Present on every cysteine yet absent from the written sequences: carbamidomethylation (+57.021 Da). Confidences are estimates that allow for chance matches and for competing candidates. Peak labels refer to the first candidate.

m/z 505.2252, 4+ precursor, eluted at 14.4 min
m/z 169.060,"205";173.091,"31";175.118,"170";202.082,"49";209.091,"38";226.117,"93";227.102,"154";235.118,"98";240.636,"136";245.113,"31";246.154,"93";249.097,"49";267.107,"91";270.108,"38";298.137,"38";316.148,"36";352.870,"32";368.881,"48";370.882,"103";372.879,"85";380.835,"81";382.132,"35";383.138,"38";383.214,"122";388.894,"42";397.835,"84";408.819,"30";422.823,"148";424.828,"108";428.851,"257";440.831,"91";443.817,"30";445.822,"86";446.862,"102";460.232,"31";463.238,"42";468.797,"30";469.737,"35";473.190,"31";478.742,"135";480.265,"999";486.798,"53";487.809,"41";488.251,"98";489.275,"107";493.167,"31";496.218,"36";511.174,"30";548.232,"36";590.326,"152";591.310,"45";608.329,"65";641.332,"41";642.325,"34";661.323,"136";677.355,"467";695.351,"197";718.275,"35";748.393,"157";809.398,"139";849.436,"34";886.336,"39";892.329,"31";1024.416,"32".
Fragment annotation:
m/z 175.12: y1 +R
m/z 246.15: y2 +A
m/z 383.21: y3 +H
m/z 480.27: y4 +P
m/z 240.64: y4^2+
m/z 608.33: y5 +Q
m/z 695.35: y6 +S
m/z 809.40: y7 +N
m/z 463.24: y4-NH3
m/z 169.06: b2-H2O
m/z 202.08: internal NS
m/z 226.12: internal PQ
m/z 235.12: internal HP
m/z 249.10: internal EH-H2O
m/z 267.11: internal EH
Hits:
1. EGEEEHPQCLNSQPHAR (prob. 0.90)
Molecular formula: C81H124N28O31S
Backbone bonds with an ion: 7 of 16
Residues the ladder does not order: E1-L10

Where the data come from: Origin (species): Homo sapiens. Sample conditions: material: monocyte culture supernatant (secretome); method: SDS-PAGE in-gel digest, nanoLC-MS/MS Q Exactive HCD, label-free. Which fragmentation method? HCD.